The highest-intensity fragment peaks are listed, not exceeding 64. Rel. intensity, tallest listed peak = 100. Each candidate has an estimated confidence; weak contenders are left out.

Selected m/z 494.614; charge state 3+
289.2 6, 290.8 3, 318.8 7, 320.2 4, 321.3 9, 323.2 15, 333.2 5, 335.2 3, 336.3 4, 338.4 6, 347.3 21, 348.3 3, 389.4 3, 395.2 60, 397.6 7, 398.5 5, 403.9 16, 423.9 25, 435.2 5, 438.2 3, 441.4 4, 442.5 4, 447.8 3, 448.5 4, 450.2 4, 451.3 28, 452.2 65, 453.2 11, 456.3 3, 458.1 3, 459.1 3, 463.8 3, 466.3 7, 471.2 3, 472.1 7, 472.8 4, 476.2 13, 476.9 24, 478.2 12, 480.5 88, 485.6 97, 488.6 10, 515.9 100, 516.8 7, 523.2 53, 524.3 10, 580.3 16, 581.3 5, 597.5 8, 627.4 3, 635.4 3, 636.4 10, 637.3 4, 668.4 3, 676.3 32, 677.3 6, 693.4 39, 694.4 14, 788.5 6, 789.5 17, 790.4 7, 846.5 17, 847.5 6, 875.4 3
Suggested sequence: [TMTpro]-EELIGIAYNR
Estimated confidence: 99%
Modified residues: a TMTpro tag on the N-terminus | Share of listed intensity explained: 59% | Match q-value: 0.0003 | Protein: Fermitin family homolog 2 (FERMT2, Q96AC1) | Location: 583-592 | Stretches of unproven order: E1-L3, N9-R10
Peaks accounted for: [(515.9, "b7^2"), (480.5, "b6^2"), (452.2, "y3"), (523.2, "y4"), (693.4, "y6"), (676.3, "b3"), (423.9, "b5^2"), (347.3, "y6^2"), (846.5, "b5"), (789.5, "b4"), (403.9, "y7^2"), (694.4, "y6 M+1"), (453.2, "y3 M+1"), (636.4, "y5"), (488.6, "precursor-18^3"), (524.3, "y4 M+1"), (597.5, "b8^2"), (318.8, "y5^2"), (790.4, "b4 M+1"), (847.5, "b5 M+1"), (677.3, "b3 M+1"), (289.2, "y2"), (435.2, "y3-17"), (637.3, "y5 M+1")]

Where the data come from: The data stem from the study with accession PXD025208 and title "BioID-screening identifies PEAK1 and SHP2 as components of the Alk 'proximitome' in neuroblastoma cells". The material is from Homo sapiens. Streptavidin pull-down of biotinylated proteins, on-bead LysC/trypsin digestion, TMTpro 16-plex labelling, high-pH reversed-phase fractionation into 5 fractions; nanoLC C18 on Orbitrap Fusion Lumos, SPS-MS3 reporter quantitation. The sample: strain: neuroblastoma cell line expressing inducible ALK-BirA*; material: cells; extract: streptavidin pull-down of biotinylated proteins. Proteolysis: trypsin. Acquired on Orbitrap Fusion Lumos with CID. Expect fragment mass errors of up to 0.5 m/z.